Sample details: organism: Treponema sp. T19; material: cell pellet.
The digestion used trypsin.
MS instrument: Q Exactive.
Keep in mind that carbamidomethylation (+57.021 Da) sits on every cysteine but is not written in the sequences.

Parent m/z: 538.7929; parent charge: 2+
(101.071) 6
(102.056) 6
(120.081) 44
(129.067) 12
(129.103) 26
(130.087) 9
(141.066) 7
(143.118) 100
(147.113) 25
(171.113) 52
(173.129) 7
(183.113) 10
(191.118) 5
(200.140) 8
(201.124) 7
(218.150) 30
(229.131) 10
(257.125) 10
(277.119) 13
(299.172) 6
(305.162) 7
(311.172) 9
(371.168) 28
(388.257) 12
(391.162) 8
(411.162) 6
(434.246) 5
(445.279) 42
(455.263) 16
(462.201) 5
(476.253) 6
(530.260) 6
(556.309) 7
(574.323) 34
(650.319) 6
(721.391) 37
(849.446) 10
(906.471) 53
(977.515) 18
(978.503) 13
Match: VAGGAFEGGIAK (99%)
Modified residues: none; Molecular formula: C48H77N13O15; Precursor mass error: +4.7 ppm; Intensity explained: 80%; Bond coverage: 9 of 11; From protein: Aspartate--tRNA(Asp/Asn) ligase (aspS, A0AA87TEY6)
Ion assignments:
(101.071) 6 <int(AG-CO)>
(102.056) 6 <immonium E>
(120.081) 44 <immonium F>
(129.067) 12 <int(AG)>
(129.103) 26 <y1-H2O>
(130.087) 9 <y1-NH3>
(141.066) 7 <?>
(143.118) 100 <a2>
(147.113) 25 <y1>
(171.113) 52 <b2>
(173.129) 7 <?>
(183.113) 10 <?>
(191.118) 5 <?>
(200.140) 8 <a3>
(201.124) 7 <y2-NH3>
(218.150) 30 <y2>
(229.131) 10 <?>
(257.125) 10 <int(AGGA)>
(277.119) 13 <int(FE)>
(299.172) 6 <int(GGIA)>
(305.162) 7 <?>
(311.172) 9 <?>
(371.168) 28 <?>
(388.257) 12 <y4>
(391.162) 8 <int(FEGG)>
(411.162) 6 <?>
(434.246) 5 <?>
(445.279) 42 <y5>
(455.263) 16 <?>
(462.201) 5 <?>
(476.253) 6 <?>
(530.260) 6 <?>
(556.309) 7 <y6-H2O>
(574.323) 34 <y6>
(650.319) 6 <?>
(721.391) 37 <y7>
(849.446) 10 <y9>
(906.471) 53 <y10>
(977.515) 18 <y11>
(978.503) 13 <?>